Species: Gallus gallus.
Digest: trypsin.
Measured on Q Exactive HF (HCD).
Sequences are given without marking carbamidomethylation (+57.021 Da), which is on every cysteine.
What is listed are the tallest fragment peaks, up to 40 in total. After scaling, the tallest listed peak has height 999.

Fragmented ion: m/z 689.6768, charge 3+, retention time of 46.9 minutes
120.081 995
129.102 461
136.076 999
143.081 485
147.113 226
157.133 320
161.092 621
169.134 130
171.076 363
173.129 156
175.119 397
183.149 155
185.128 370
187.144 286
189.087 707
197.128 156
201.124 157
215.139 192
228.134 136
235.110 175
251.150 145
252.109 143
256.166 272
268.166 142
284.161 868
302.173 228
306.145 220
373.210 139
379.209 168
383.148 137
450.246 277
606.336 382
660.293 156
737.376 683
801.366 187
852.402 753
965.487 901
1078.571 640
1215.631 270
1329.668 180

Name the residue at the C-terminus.
R = arginine.

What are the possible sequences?
STIAAYMNHLIDMGVAGFR
Confidence: confident, 99%

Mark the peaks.
120.081 imm. F | 136.076 imm. Y | 143.081 AA internal | 157.133 IA-CO internal | 161.092 a2 | 171.076 b2-H2O | 175.119 y1 | 185.128 IA internal | 187.144 TI-CO internal | 189.087 b2 | 197.128 TI-H2O internal | 215.139 TI internal | 228.134 GVA internal | 235.110 AY internal | 251.150 HL internal | 252.109 NH internal | 256.166 IAA internal | 284.161 b3-H2O | 302.173 b3 | 306.145 AAY internal | 373.210 b4 | 379.209 y3 | 383.148 MNH internal | 450.246 y4 | 606.336 y6 | 737.376 y7 | 965.487 y9 | 1078.571 y10 | 1329.668 y12

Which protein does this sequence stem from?
Alpha-amylase (amy, Q98942), residues 192 to 210; it is shared, with other genes numbering 1.